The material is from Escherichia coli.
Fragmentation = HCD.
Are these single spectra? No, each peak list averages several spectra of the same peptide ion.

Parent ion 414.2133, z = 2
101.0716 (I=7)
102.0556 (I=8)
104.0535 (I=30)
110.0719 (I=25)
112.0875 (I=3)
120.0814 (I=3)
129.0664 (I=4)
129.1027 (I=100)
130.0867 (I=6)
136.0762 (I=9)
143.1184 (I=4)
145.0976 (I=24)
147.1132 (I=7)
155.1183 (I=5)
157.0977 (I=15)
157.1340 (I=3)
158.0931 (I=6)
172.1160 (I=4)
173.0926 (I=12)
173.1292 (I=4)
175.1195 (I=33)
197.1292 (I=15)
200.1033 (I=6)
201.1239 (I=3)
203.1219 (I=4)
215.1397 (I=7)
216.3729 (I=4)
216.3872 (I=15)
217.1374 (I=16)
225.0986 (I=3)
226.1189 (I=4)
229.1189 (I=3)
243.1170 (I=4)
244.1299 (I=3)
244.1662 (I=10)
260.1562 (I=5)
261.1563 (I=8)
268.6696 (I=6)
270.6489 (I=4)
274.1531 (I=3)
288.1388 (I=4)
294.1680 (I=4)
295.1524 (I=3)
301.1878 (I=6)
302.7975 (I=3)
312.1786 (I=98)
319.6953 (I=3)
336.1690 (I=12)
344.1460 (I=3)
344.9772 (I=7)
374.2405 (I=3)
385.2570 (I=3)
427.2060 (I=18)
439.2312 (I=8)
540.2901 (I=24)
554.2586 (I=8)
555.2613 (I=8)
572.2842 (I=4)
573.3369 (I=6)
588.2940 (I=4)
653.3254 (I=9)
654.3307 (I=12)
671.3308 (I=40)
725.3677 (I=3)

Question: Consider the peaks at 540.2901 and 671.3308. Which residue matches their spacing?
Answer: The observed gap, 131.0407, agrees with the residue mass of methionine (M), 131.0405.

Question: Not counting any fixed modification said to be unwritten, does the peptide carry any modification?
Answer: No, there is none to report.

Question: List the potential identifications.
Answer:
#1 GVMIDHR [0.99]

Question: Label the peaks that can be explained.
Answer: 129.1027: a2, 312.1786: y2, 671.3308: y5, 175.1195: y1, 104.0535: imm M, 110.0719: imm H, 540.2901: y4, 427.2060: y3, 157.0977: b2, 336.1690: y5(2+), 158.0931: y1-NH3, 270.6489: y4(2+), 294.1680: y2-H2O, 288.1388: b3, 295.1524: y2-NH3, 112.0875: imm R-NH3, 201.1239: int. ID-CO, 229.1189: int. ID